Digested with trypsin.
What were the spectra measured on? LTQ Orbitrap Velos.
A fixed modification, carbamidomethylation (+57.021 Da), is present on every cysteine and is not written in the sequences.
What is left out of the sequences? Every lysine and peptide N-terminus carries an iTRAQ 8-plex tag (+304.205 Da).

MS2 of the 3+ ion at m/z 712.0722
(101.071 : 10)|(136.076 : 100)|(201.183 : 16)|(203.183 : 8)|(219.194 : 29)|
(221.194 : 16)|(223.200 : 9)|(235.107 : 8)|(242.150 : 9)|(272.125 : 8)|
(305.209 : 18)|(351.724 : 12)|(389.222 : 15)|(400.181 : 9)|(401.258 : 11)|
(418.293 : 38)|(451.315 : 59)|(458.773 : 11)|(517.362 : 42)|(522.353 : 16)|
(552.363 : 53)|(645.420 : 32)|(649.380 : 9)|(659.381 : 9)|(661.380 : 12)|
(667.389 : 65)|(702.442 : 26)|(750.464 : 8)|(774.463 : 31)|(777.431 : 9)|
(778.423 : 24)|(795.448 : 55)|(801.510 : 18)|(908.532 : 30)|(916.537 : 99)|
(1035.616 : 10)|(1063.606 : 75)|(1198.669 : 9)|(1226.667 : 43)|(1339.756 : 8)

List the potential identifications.
LVQGVDFYLQDTK
Conf.: 99%
Other contenders: -

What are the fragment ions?
101.071 is immonium Q, 136.076 is immonium Y, 242.150 is internal LQ, 272.125 is internal GVD, 305.209 is tag ion, 389.222 is y(4)-H2O(2+), 400.181 is internal QGVD, 418.293 is b(1), 451.315 is y(1), 517.362 is b(2), 552.363 is y(2), 645.420 is b(3), 649.380 is y(3)-H2O, 667.389 is y(3), 702.442 is b(4), 777.431 is y(4)-H2O, 778.423 is y(4)-NH3, 795.448 is y(4), 801.510 is b(5), 908.532 is y(5), 916.537 is b(6), 1035.616 is a(7), 1063.606 is b(7), 1198.669 is a(8), 1226.667 is b(8), 1339.756 is b(9)

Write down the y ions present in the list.
y1, y2, y3, y4 and y5.